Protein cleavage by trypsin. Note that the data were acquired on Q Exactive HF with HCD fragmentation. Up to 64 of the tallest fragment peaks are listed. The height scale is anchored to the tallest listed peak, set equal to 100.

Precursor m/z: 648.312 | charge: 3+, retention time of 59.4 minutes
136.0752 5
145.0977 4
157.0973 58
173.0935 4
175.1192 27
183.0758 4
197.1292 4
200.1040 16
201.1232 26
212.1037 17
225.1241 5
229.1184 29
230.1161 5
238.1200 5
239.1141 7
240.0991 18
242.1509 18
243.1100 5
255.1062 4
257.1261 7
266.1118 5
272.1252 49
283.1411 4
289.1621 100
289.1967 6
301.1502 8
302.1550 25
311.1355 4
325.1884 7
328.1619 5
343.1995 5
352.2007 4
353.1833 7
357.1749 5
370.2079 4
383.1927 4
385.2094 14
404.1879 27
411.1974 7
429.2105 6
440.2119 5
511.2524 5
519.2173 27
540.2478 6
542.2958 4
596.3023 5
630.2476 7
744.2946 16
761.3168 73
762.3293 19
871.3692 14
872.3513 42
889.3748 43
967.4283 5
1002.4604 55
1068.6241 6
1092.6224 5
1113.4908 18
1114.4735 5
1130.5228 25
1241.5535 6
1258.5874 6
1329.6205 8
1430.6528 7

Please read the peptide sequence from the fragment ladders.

Given a precursor m/z of 648.312 and a charge of 3+, the neutral mass equals 1941.914 Da.

y series (read from the C-terminus; start 19.018, water plus a proton):
y1 175.1192: +156.1014 = R
y2 289.1621: +114.0429 = N
y3 404.1879: +115.0258 = D
y4 519.2173: +115.0294 = D
y6 761.3168: +242.0995 = maybe N + Q; order not shown
y7 889.3748: +128.0580 = Q
y8 1002.4604: +113.0856 = L/I
y9 1130.5228: +128.0624 = Q
y10 1258.5874: +128.0646 = Q
y11 1329.6205: +71.0331 = A
y12 1430.6528: +101.0323 = T
From the end of the y ladder to the whole peptide (MH+): 512.27 = a gap that this step does not resolve

Beginning at a proton (1.007), read the b ions from the N-terminus:
b(n) 157.0973: +156.0900 = maybe R, or G + V; order not shown
b(n) 272.1252: +115.0279 = D
b(n) 385.2094: +113.0842 = L/I

Given the precursor mass, the b ion at 385.2094 and the y ion at 1430.6528 break bonds that are 128.07 apart: Q

Result: {156.0900}DLQTAQQLQ{242.0995}DDNR, incomplete where a mass is shown. I and L are not distinguished.

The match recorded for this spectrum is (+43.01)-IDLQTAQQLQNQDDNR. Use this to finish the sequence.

(+43.01)-I accounts for the 156.0900 gap (calc. 156.090).
NQ accounts for the 242.0995 gap (calc. 242.102).
Total: 1941.914 Da calculated, 1941.914 Da from the precursor.

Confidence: fairly high
What each peak is: 145.0977 (int. TA-CO); 157.0973 (b1); 173.0935 (int. TA); 175.1192 (y1); 200.1040 (int. AQ); 201.1232 (int. DL-CO); 212.1037 (int. QT-H2O); 229.1184 (int. DL); 230.1161 (int. QT); 242.1509 (int. LQ); 243.1100 (int. QN); 257.1261 (int. QQ); 272.1252 (b2); 283.1411 (int. QTA-H2O); 289.1621 (y2); 301.1502 (int. QTA); 325.1884 (int. LQT-H2O); 328.1619 (int. AQQ); 343.1995 (int. LQT); 357.1749 (int. DLQ); 370.2079 (int. QQL); 385.2094 (b3); 404.1879 (y3); 429.2105 (int. QTAQ); 519.2173 (y4); 596.3023 (b5-H2O); 630.2476 (y5-NH3); 744.2946 (y6-NH3); 761.3168 (y6); 871.3692 (y7-H2O); 872.3513 (y7-NH3); 889.3748 (y7); 1002.4604 (y8); 1113.4908 (y9-NH3); 1130.5228 (y9); 1241.5535 (y10-NH3); 1258.5874 (y10); 1329.6205 (y11); 1430.6528 (y12)